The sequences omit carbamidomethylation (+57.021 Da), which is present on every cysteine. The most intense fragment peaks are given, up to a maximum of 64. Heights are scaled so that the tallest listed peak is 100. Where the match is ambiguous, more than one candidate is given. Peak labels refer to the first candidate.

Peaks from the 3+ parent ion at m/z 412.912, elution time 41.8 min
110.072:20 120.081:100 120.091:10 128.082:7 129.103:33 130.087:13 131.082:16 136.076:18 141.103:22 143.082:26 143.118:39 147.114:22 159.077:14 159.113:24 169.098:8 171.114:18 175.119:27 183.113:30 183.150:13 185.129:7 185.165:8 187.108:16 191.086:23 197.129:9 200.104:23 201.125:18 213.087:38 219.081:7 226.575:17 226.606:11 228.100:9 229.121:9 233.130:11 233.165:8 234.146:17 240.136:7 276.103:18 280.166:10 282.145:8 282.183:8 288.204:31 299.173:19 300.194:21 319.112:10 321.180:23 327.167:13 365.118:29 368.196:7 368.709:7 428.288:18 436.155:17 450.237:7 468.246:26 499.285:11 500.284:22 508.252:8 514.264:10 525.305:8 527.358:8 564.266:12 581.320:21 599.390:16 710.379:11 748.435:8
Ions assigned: 147.11 [y1 +K], 234.15 [y2 +S], 321.18 [y3 +S], 468.25 [y4 +F], 710.38 [y6 +EL], 428.29 [b4], 527.36 [b5 +V], 129.10 [y1-H2O], 130.09 [y1-NH3], 450.24 [y4-H2O], 282.18 [int. LSV-H2O], 300.19 [int. LSV], 120.08 [immonium F]
Proposed peptide: KLSVVELFSSK [99%]
Modified residues: none
Calculated monoisotopic mass: 1235.7125 Da
Explained intensity: 28%
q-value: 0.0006
Order not shown by the fragments: K1-V4, E6-L7

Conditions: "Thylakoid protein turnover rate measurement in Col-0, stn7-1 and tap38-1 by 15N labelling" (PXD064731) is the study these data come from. Organism(s): Arabidopsis thaliana. The sample: strain: Col-0; genotype: wild type; treatment: 15N metabolic labelling. Proteins were digested with trypsin. Data were collected with HCD fragmentation on Orbitrap Exploris 240.